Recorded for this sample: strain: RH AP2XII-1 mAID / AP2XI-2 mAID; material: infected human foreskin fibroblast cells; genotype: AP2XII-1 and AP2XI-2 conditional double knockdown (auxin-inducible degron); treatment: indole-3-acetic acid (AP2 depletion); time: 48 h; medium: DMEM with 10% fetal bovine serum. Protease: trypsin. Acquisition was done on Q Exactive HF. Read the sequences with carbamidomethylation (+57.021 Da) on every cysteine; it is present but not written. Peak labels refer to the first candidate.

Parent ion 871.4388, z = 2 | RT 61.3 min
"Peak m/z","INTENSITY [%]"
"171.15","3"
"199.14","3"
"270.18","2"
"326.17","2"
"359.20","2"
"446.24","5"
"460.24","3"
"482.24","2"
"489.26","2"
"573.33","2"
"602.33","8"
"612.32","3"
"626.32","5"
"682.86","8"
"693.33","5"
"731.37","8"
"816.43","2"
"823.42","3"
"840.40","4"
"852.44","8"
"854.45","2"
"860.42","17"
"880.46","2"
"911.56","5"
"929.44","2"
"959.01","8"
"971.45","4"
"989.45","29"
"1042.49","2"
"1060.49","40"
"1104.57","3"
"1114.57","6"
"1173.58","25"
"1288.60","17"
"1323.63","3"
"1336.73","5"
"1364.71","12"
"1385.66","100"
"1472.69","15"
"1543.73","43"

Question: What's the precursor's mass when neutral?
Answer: The value is 1740.863 Da, the product of (m/z − 1.00728) and 2.

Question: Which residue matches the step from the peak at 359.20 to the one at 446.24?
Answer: They sit 87.04 apart, and that matches serine (S) (residue mass 87.03).

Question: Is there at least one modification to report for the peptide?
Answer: No reportable modification.

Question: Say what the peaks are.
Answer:
y13: 1385.66
y15: 1543.73
y10: 1060.49
y9: 989.45
y11: 1173.58
y8: 860.42
y12: 1288.60
y14: 1472.69
y6: 602.33
y7: 731.37
y13++: 693.33
y4: 446.24
y9-H2O: 971.45
b2: 199.14
a2: 171.15
y3: 359.20
y10-H2O: 1042.49
b3: 270.18
internal PDL: 326.17

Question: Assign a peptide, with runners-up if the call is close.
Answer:
#1 VVASPDLAEEEGVSPSR, very strong

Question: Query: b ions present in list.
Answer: b2 and b3.